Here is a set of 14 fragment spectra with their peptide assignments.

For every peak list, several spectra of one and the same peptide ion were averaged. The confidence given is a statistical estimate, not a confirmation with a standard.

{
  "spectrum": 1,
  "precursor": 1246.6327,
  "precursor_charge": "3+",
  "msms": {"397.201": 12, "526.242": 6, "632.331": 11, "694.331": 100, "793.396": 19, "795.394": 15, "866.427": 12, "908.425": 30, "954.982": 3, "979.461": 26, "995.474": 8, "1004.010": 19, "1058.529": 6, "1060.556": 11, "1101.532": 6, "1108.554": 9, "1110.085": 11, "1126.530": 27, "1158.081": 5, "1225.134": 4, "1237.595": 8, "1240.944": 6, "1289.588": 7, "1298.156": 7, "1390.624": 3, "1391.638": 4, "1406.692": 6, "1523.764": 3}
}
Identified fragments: 694.331 [y6], 908.425 [y8], 1126.530 [y10], 979.461 [y9], 793.396 [y7], 795.394 [b8], 866.427 [b9], 397.201 [y3], 632.331 [b7], 1108.554 [b11], 995.474 [b10], 1237.595 [b12], 1289.588 [y11], 1240.944 [precursor-NH3+++], 1101.532 [y20++], 526.242 [y4], 1158.081 [y21++], 1391.638 [y12 iso1], 1390.624 [y12]
Candidate sequences:
* LAAFSAAYAELESVLSGLNVLVETYFADVPAESYK	99%
Molecular formula: C173H261N37O55 | Calculated monoisotopic mass: 3736.8764 Da | Residues the ladder does not order: L1-A7, S13-V14, S16-E23, P30-A31, S33-K35

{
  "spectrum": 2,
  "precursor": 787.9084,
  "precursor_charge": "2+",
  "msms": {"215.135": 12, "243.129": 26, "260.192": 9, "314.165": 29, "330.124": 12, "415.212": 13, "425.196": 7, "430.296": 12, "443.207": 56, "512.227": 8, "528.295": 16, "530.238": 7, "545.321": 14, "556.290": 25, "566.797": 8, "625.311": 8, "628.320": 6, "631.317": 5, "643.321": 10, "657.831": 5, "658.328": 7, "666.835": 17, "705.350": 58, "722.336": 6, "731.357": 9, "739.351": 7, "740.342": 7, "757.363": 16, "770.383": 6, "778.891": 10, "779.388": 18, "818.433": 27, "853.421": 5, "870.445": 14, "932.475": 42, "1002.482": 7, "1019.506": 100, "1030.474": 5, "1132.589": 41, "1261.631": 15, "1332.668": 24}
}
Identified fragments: 1019.506 [y9], 705.350 [y6], 443.207 [b4], 932.475 [y8], 1132.589 [y10], 314.165 [b3], 818.433 [y7], 243.129 [b2], 556.290 [b5], 1332.668 [y12], 779.388 [precursor-NH3++], 666.835 [y12++], 528.295 [y5-NH3], 757.363 [b7], 1261.631 [y11], 545.321 [y5], 870.445 [b8], 415.212 [a4], 430.296 [y4], 215.135 [a2], 330.124 [int(EAE)], 643.321 [b6], 778.891 [precursor-H2O++], 731.357 [y13++], 260.192 [y2], 625.311 [b6-H2O], 566.797 [y10++], 425.196 [b4-H2O], 740.342 [b7-NH3], 1002.482 [y9-NH3], 739.351 [b7-H2O], 658.328 [y12-NH3++], 657.831 [y12-H2O++], 631.317 [y11++], 853.421 [b8-NH3], 1030.474 [b9]
Candidate sequences:
* IEAELSNIC(cam)DGILK	99%
Molecular formula: C67H115N17O24S | Calculated monoisotopic mass: 1573.8022 Da | Residues the ladder does not order: G11-I12, L13-K14

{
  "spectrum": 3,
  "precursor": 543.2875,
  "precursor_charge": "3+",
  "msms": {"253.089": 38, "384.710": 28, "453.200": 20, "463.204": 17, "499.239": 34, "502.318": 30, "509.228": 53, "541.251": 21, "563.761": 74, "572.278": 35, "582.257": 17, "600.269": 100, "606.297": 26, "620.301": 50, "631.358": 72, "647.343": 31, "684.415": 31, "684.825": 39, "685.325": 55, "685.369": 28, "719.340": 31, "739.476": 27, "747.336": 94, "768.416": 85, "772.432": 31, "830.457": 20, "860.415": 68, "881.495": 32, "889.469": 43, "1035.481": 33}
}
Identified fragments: 600.269 [b5], 747.336 [b6], 768.416 [y6], 563.761 [b9++], 631.358 [y5], 860.415 [b7], 685.325 [b11++ iso1], 509.228 [int(HEIE)], 620.301 [b10++], 684.825 [b11++], 253.089 [b2], 572.278 [a5], 499.239 [b8++], 881.495 [y7], 719.340 [a6], 502.318 [y4], 384.710 [y6++], 453.200 [b4], 582.257 [b5-H2O]
Candidate sequences:
* HDSLFFIHEIELK	99%
Molecular formula: C77H114N18O21 | Calculated monoisotopic mass: 1626.8406 Da | Residues the ladder does not order: H1-D2, S3-L4, L12-K13

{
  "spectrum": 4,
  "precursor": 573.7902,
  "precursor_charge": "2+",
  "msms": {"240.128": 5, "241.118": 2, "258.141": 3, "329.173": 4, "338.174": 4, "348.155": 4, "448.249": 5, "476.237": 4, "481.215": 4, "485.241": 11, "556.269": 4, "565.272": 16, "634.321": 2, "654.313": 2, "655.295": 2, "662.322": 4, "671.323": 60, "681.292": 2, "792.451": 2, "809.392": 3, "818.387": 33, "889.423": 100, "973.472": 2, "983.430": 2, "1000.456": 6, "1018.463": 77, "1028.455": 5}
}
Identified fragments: 889.423 [y6], 1018.463 [y7], 671.323 [y4], 818.387 [y5], 565.272 [precursor-NH3++], 485.241 [y3], 1000.456 [y7-H2O], 448.249 [a4], 240.128 [b2-H2O], 481.215 [int(FWF)], 329.173 [b3], 662.322 [b5], 338.174 [y2], 348.155 [int(EAF)], 476.237 [b4], 258.141 [b2], 809.392 [b6], 241.118 [b2-NH3], 634.321 [a5]
Candidate sequences:
* KEAFWFYR	99%
Molecular formula: C58H75N13O12 | Calculated monoisotopic mass: 1145.5658 Da | Residues the ladder does not order: Y7-R8

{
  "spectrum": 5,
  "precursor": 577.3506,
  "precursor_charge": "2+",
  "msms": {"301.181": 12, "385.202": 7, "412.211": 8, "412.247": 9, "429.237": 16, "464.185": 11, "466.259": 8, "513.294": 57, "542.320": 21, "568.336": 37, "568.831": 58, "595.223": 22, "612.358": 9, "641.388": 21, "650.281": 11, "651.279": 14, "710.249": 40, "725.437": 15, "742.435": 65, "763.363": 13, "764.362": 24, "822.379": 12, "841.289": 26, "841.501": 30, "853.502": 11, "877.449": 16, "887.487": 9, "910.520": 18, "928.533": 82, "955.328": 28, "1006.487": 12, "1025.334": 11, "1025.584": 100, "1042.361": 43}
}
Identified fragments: 1025.584 [y10], 928.533 [y9], 742.435 [y7], 568.831 [precursor-NH3++], 513.294 [b5], 568.336 [precursor-H2O++], 841.501 [y8], 542.320 [y5], 641.388 [y6], 910.520 [b9], 429.237 [y4], 725.437 [b7], 301.181 [y3], 853.502 [b8], 412.247 [b4], 612.358 [b6], 412.211 [y4-NH3], 385.202 [int(PSVT)]
Candidate sequences:
* KPSVTVIQGPK	99%
Molecular formula: C52H92N14O15 | Calculated monoisotopic mass: 1152.6867 Da | Residues the ladder does not order: P10-K11

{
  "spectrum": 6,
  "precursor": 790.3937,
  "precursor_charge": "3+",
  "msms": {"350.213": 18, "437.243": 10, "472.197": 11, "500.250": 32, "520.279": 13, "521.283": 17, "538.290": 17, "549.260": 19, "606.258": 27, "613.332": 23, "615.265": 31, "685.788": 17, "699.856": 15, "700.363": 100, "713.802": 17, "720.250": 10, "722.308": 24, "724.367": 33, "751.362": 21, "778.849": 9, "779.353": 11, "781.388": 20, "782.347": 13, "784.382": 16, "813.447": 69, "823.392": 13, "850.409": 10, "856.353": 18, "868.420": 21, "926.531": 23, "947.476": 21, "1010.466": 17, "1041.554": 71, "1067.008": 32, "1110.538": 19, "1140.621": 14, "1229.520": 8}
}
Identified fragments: 700.363 [y6], 1041.554 [y9], 813.447 [y7], 724.367 [b6], 1067.008 [y19++], 500.250 [y4], 615.265 [b11++], 606.258 [b11-H2O++], 722.308 [b13++], 613.332 [y5], 926.531 [y8], 751.362 [y13++], 868.420 [b8], 781.388 [b7], 350.213 [b3], 521.283 [y9++], 538.290 [b5], 713.802 [b13-NH3++], 1010.466 [y18++], 784.382 [precursor-H2O+++], 1140.621 [y10], 823.392 [y15++], 520.279 [b5-H2O], 779.353 [b14++ iso1], 437.243 [b4], 850.409 [b8-H2O], 778.849 [b14++], 1229.520 [b11]
Candidate sequences:
* HVISTWGSC(cam)NSVDIISLSHTR	99%
Molecular formula: C101H161N31O33S | Calculated monoisotopic mass: 2368.1594 Da | Residues the ladder does not order: H1-V2, C9-S11, S18-R21

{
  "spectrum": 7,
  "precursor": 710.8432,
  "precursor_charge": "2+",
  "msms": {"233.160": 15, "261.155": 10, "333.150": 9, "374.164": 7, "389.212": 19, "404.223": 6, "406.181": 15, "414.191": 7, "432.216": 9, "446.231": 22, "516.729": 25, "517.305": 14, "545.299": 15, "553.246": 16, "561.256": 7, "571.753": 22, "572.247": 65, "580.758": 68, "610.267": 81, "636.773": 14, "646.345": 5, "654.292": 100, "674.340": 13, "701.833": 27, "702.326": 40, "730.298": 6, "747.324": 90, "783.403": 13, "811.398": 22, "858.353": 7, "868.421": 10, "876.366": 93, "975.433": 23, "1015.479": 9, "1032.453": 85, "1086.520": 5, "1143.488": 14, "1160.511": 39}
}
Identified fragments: 654.292 [y11++], 876.366 [y7], 747.324 [y6], 1032.453 [y9], 610.267 [y5], 580.758 [y10++], 572.247 [y10-NH3++], 702.326 [precursor-NH3++], 1160.511 [y10], 701.833 [precursor-H2O++], 516.729 [y9++], 975.433 [y8], 571.753 [y10-H2O++], 811.398 [b7], 446.231 [b4], 389.212 [b3], 553.246 [y4], 233.160 [a2], 406.181 [y3], 545.299 [b5], 517.305 [a5], 1143.488 [y10-NH3], 674.340 [b6], 783.403 [a7], 868.421 [b8], 261.155 [b2], 333.150 [int(FQG)], 1015.479 [b9], 432.216 [int(FQGV)], 858.353 [y7-H2O], 414.191 [int(QGVE)], 374.164 [y6++], 730.298 [y6-NH3], 646.345 [a6], 1086.520 [b10]
Candidate sequences:
* IFQGVEHGFAC(cam)R	99%
Molecular formula: C63H93N19O17S | Calculated monoisotopic mass: 1419.6718 Da | Residues the ladder does not order: C11-R12

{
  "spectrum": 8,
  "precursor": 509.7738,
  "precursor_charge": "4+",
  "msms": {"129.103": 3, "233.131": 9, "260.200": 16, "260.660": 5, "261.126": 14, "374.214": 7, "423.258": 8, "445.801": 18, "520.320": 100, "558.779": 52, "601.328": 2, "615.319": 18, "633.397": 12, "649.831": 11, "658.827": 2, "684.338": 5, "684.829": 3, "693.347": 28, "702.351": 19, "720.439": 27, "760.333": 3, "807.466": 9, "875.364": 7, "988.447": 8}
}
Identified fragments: 520.320 [y4], 558.779 [b9++], 693.347 [b12-H2O++], 720.439 [y6], 702.351 [b12++], 615.319 [b10++], 260.200 [y2], 261.126 [int(PY)], 633.397 [y5], 649.831 [b11-H2O++], 233.131 [int(PY-CO)], 807.466 [y7], 423.258 [y3], 374.214 [int(LPY)], 260.660 [y4++], 129.103 [y1-H2O], 658.827 [b11++], 601.328 [b5]
Candidate sequences:
* KLDMIREDDLSSLPYLK	99%
Molecular formula: C90H150N22O29S | Calculated monoisotopic mass: 2035.0660 Da | Residues the ladder does not order: K1-I5, R6-D9, L16-K17

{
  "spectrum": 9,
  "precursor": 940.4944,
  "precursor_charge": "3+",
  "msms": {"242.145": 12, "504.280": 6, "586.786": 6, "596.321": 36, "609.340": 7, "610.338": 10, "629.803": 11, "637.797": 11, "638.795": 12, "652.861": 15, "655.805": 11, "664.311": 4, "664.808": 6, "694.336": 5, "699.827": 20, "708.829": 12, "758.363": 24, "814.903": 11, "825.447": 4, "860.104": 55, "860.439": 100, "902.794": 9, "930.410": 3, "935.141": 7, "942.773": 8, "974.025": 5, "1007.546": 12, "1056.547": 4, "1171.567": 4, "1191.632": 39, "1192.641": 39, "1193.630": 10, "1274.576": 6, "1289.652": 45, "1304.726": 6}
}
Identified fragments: 860.439 [y24+++ iso1], 860.104 [y24+++], 1289.652 [y24++], 1192.641 [y11 iso1], 1191.632 [y11], 596.321 [y11++], 652.861 [y12++], 1007.546 [y9], 242.145 [b2], 1193.630 [y11 iso2], 902.794 [y25+++], 609.340 [y5], 504.280 [y9++], 1304.726 [y12], 974.025 [y19++], 1171.567 [b10]
Candidate sequences:
* IQPDQQYQVASSAVLPSPTSLPSHLR	90%
Molecular formula: C124H199N35O40 | Calculated monoisotopic mass: 2818.4614 Da | Residues the ladder does not order: P3-Y7, Q8-A10, S11-V14, P16-S17, P18-L21, P22-R26

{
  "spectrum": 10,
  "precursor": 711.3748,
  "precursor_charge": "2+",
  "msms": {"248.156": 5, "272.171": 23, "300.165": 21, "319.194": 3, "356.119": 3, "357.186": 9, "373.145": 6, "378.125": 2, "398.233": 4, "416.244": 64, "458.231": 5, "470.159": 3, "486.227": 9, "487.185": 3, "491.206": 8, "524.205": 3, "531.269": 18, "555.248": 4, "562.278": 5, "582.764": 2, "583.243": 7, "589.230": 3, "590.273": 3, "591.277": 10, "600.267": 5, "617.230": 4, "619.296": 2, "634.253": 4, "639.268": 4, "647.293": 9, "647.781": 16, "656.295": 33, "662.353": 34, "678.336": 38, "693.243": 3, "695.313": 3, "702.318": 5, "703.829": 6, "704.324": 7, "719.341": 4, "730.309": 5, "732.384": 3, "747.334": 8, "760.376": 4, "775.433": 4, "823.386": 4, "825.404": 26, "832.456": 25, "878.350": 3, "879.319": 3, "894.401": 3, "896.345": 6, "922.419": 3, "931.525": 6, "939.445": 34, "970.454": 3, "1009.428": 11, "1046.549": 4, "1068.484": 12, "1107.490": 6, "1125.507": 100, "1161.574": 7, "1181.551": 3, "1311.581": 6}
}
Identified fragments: 662.353 [y5], 832.456 [y7], 647.293 [b6], 491.206 [b4], 1161.574 [y10], 931.525 [y8], 562.278 [a5], 775.433 [y6], 1046.549 [y9], 760.376 [b7], 590.273 [b5], 732.384 [a7], 619.296 [a6]
Candidate sequences:
* LFDDVGIPLNYR	99%
Molecular formula: C66H100N16O19 | Calculated monoisotopic mass: 1420.7351 Da | Residues the ladder does not order: L1-F2, P8-R12

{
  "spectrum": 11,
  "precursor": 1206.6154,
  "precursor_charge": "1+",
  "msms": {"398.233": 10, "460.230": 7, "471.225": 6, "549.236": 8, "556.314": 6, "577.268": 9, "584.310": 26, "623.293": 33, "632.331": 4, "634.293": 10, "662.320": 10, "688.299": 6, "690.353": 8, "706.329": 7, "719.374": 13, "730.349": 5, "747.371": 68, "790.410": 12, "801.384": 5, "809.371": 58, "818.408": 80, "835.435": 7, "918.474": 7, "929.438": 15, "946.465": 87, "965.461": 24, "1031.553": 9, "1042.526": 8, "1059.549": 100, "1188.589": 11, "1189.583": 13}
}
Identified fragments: 1059.549 [b9], 946.465 [b8], 818.408 [b7], 747.371 [b6], 809.371 [y6], 623.293 [y5], 584.310 [b5], 965.461 [y8], 929.438 [b8-NH3], 719.374 [a6], 1189.583 [precursor-H2O iso1], 790.410 [a7], 1188.589 [precursor-H2O], 398.233 [b4], 1031.553 [a9], 549.236 [int(WYAQ)], 1042.526 [b9-NH3], 918.474 [a8], 460.230 [y4], 556.314 [a5], 471.225 [int(QGVW)], 730.349 [b6-NH3], 801.384 [b7-NH3]
Candidate sequences:
* IQGVWYAQLE	99%
Molecular formula: C57H83N13O16 | Calculated monoisotopic mass: 1205.6081 Da | Residues the ladder does not order: I1-Q2, G3-V4

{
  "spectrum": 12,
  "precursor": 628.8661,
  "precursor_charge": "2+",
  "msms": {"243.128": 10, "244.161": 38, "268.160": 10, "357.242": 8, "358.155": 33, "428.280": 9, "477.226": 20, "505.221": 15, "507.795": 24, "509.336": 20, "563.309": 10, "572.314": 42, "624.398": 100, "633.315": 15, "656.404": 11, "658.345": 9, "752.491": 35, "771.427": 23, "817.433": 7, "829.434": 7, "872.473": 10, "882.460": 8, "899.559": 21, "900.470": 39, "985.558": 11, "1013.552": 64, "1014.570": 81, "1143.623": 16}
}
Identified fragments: 624.398 [y6], 1014.570 [b9 iso1], 1013.552 [b9], 572.314 [y10++], 900.470 [b8], 244.161 [y2], 752.491 [y7], 358.155 [b3], 507.795 [y9++], 899.559 [y8], 477.226 [a4], 1143.623 [y10], 633.315 [b5], 505.221 [b4], 985.558 [a9], 563.309 [y10-H2O++], 243.128 [b2], 268.160 [int(PVA)], 872.473 [a8], 428.280 [y4], 357.242 [y3], 882.460 [b8-H2O], 829.434 [b7]
Candidate sequences:
* IEDFKPVALPK	99%
Molecular formula: C60H97N13O16 | Calculated monoisotopic mass: 1255.7176 Da | Residues the ladder does not order: P6-V7, P10-K11

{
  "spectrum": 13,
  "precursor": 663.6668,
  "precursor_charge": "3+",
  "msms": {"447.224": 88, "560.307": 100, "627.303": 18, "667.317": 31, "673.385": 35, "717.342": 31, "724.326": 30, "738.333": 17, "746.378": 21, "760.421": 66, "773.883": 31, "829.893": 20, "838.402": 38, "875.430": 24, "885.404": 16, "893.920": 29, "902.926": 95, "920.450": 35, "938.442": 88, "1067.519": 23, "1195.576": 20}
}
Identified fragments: 560.307 [y5], 902.926 [y15++], 938.442 [y16++], 447.224 [y4], 760.421 [y7], 838.402 [y14++], 673.385 [y6], 920.450 [y8], 717.342 [y12++], 773.883 [y13++], 893.920 [y15-H2O++], 1067.519 [y9], 829.893 [y14-NH3++], 1195.576 [y10]
Candidate sequences:
* LAEELTHQFC(cam)SLLGQSR	99%
Molecular formula: C85H137N25O28S | Calculated monoisotopic mass: 1987.9786 Da | Residues the ladder does not order: T6-H7, G14-R17

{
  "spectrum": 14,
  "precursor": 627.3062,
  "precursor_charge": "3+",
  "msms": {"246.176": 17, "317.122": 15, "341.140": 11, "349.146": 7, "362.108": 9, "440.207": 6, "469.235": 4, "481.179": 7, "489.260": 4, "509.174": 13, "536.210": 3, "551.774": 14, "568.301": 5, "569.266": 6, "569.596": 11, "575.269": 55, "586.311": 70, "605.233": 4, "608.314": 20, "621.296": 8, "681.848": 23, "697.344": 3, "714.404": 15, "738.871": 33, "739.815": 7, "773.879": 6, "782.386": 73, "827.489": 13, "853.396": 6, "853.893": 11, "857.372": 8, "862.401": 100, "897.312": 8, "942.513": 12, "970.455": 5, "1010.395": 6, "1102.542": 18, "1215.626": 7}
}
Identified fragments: 862.401 [y15++], 782.386 [y14++], 586.311 [y6], 575.269 [y15+++], 738.871 [y13++], 681.848 [y12++], 608.314 [y11++], 1102.542 [y10], 246.176 [y2], 317.122 [b3], 714.404 [y7], 551.774 [y10++], 509.174 [int(C(cam)SNF)], 827.489 [y8], 942.513 [y9], 853.893 [y15-NH3++], 341.140 [int(PGAD)], 362.108 [int(C(cam)SN)], 621.296 [precursor-H2O+++], 1215.626 [y11], 349.146 [int(SNF)], 440.207 [int(PGADV)], 773.879 [y14-NH3++], 853.396 [y15-H2O++], 568.301 [y6-H2O], 489.260 [y5], 536.210 [int(FLC(cam)D)]
Candidate sequences:
* GVC(cam)SNFLC(cam)DLKPGADVK	99%
Molecular formula: C80H130N22O26S2 | Calculated monoisotopic mass: 1878.8968 Da | Residues the ladder does not order: G1-V2, G13-D15, V16-K17

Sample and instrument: Derived from Zea mays. Method used for fragmentation: CID.